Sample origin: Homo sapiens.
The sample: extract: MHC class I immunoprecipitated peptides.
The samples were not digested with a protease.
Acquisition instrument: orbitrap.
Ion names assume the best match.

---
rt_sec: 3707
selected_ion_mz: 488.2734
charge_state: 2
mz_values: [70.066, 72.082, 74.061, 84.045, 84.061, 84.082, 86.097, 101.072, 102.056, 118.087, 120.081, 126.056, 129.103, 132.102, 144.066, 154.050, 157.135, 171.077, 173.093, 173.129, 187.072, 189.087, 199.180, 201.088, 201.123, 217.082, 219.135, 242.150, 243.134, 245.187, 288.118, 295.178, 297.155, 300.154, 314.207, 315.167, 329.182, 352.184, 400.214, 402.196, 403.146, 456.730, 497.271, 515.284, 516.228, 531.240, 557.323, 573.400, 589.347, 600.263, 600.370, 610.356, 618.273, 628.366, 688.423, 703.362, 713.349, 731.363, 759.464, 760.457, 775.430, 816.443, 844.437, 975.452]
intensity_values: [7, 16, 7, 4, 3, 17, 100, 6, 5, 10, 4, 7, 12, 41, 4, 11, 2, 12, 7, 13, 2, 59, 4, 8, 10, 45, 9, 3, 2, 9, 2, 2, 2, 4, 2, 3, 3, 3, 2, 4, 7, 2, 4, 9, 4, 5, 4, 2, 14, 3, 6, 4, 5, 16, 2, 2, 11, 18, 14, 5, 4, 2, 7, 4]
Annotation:
- y1 +I, 132.102
- y2 +L, 245.187
- y5 +KSL, 573.400
- y6 +D, 688.423
- y7 +A, 759.464
- b2 +SE, 217.082
- b3 +A, 288.118
- b4 +D, 403.146
- b5 +K, 531.240
- b6 +S, 618.273
- b7 +L, 731.363
- b8 +L, 844.437
- b6-H2O, 600.263
- b7-H2O, 713.349
- a2, 189.087
- a7, 703.362
- a8, 816.443
- internal EA-CO, 173.093
- internal SL-CO, 173.129
- internal AD, 187.072
- internal EA, 201.088
- internal SL, 201.123
- internal SLL, 314.207
- internal ADK, 315.167
- internal ADKS, 402.196
- imm. E-H2O, 84.045
- imm. K-NH3, 84.082
- imm. L/I, 86.097
- imm. E, 102.056
Proposed sequence: SEADKSLLI
Conf.: 99%
Close rivals: none found
Modifications: none
Elemental formula: C42H74N10O16
Monoisotopic mass: 974.5284 Da
Precursor error: +3.9 ppm
Backbone bonds with an ion: 7 of 8
Neutral mass: 974.532 Da